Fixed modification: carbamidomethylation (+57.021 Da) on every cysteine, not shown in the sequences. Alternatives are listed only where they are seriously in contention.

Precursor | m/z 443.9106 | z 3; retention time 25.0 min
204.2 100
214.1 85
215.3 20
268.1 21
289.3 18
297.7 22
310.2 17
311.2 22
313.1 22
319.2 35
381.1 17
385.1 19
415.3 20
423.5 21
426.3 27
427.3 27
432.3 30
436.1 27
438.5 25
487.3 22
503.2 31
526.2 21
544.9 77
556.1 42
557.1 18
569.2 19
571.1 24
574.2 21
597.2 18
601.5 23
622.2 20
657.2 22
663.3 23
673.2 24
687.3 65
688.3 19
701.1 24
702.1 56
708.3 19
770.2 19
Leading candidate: KIGEGHYILDGK (confident)
Mods: none | Explained intensity: 35% | Cleavages seen: 7 of 11 | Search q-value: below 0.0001 | Protein: UPF0053 protein YhdP (yhdP, O07585) | Residues: 355-366 | Protein's organism: Bacillus subtilis | Order not fixed by the main ion series: G3-G5, Y7-I8, G11-K12
What each peak is: {"y2": 204.2, "a2": 214.1, "y10++": 544.9, "y3": 319.2, "y4": 432.3, "y11++": 601.5, "y7++": 423.5, "b6": 622.2, "y6": 708.3}

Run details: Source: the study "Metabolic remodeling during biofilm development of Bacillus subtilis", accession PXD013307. Material from Bacillus subtilis subsp. subtilis NCIB 3610 = ATCC 6051 = DSM 10 was analysed. Conditions of this sample: strain: NCIB 3610; material: pellicle biofilm cells; time: 32 h. The peptides result from digestion with trypsin. Fragmentation type: HCD. The fragment scans are low resolution (about ±0.5 m/z).